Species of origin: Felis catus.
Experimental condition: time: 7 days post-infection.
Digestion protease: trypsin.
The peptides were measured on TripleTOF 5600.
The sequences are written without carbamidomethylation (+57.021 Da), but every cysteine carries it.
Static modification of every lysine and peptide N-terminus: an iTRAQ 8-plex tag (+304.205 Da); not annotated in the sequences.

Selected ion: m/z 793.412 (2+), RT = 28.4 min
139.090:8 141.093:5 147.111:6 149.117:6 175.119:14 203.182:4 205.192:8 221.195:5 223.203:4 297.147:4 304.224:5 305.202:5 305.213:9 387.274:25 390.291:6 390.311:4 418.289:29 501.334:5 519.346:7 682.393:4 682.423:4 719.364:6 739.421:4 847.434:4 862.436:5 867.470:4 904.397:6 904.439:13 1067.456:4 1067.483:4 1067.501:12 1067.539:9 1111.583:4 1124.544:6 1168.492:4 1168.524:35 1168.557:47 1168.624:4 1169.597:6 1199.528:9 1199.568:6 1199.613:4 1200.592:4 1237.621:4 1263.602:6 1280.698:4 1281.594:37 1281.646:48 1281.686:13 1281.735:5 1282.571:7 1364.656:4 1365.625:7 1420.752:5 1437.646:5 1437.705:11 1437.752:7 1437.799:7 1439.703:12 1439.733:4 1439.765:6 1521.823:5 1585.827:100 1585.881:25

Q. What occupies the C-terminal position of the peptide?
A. Residue: arginine (R).

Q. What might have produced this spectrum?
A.
1) ITYGQCGDVLR - 0.99

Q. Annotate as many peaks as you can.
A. 175.119 is y1, 387.274 is y3, 719.364 is y6, 904.439 is y8, 1067.501 is y9, 1168.557 is y10, 418.289 is b1, 519.346 is b2, 682.423 is b3, 739.421 is b4, 1199.568 is b8, 501.334 is b2-H2O, 1281.594 is b9-NH3, 390.311 is a1, 305.213 is intact tag

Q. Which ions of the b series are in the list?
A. b1, b2, b3, b4 and b8.

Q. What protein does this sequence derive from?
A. EF-hand domain-containing protein (MYL4, A0ABI7XFX2), residues 104 to 114 (other genes whose proteins hold it: 1).

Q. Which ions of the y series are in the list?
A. y1, y3, y6, y8, y9 and y10.

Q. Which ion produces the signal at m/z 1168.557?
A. The signal at m/z 1168.557 corresponds to y10, namely the last 10 residues (TYGQCGDVLR), charge 1+.